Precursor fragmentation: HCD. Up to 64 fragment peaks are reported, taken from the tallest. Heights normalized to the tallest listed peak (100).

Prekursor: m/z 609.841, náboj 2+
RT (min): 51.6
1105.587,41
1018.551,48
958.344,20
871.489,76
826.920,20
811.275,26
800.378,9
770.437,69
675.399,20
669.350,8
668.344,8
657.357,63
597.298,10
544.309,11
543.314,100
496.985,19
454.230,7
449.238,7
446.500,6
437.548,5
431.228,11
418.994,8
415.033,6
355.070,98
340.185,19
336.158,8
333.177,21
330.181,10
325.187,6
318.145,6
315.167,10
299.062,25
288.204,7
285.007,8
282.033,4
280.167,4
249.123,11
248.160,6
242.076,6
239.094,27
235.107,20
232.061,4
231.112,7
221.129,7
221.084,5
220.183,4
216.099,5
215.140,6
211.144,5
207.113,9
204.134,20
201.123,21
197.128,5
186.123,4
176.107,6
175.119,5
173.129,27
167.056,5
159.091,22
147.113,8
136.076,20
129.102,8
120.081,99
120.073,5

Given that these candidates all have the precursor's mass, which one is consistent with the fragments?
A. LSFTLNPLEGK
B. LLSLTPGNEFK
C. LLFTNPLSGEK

A = LSFTLNPLEGK.

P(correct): 99%
Marked peaks: 120.08 [imm F], 129.10 [y1-H2O+], 147.11 [y1+], 173.13 [a2+], 186.12 [y2-H2O+], 197.13 [internal TL-H2O], 201.12 [b2+], 204.13 [y2+], 207.11 [internal SF-CO], 211.14 [internal PL], 215.14 [internal TL], 221.13 [internal FT-CO], 231.11 [internal FT-H2O], 235.11 [internal SF], 249.12 [internal FT], 315.17 [y3-H2O+], 325.19 [internal LNP], 330.18 [b3-H2O+], 333.18 [y3+], 340.19 [internal PLE], 431.23 [b4-H2O+], 449.24 [b4+], 454.23 [internal NPLE], 543.31 [y5+], 544.31 [b5-H2O+], 657.36 [y6+], 770.44 [y7+], 871.49 [y8+], 1018.55 [y9+], 1105.59 [y10+]